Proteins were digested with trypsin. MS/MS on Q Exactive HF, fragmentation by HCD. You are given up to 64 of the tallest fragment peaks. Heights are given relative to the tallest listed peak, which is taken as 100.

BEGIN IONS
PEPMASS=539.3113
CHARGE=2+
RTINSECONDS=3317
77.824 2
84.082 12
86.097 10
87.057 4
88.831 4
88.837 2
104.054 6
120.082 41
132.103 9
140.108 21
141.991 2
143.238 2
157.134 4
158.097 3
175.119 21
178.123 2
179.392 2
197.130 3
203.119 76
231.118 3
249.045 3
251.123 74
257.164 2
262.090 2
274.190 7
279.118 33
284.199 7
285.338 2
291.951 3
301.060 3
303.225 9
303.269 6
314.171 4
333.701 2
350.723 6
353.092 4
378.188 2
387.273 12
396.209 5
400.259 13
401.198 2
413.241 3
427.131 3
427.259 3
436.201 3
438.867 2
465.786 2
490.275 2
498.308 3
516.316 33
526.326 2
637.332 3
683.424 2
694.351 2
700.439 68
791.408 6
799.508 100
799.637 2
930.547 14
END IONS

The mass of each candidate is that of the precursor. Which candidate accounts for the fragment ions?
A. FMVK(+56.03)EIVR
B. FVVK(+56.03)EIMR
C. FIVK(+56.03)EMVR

Result: A, FMVK(+56.03)EIVR. Counting the matched b and y ions gives 11 for A, 2 for B and 3 for C.

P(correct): 90%
Peak assignments: 175.119 y1; 274.190 y2; 387.273 y3; 516.316 y4; 700.439 y5; 350.723 y5++; 799.508 y6; 400.259 y6++; 930.547 y7; 279.118 b2; 378.188 b3; 257.164 y2-NH3; 498.308 y4-H2O; 251.123 a2; 231.118 internal MV; 284.199 internal VK(+56.03); 314.171 internal K(+56.03)E; 413.241 internal VK(+56.03)E; 427.259 internal K(+56.03)EI; 526.326 internal VK(+56.03)EI; 86.097 immonium L/I; 104.054 immonium M; 120.082 immonium F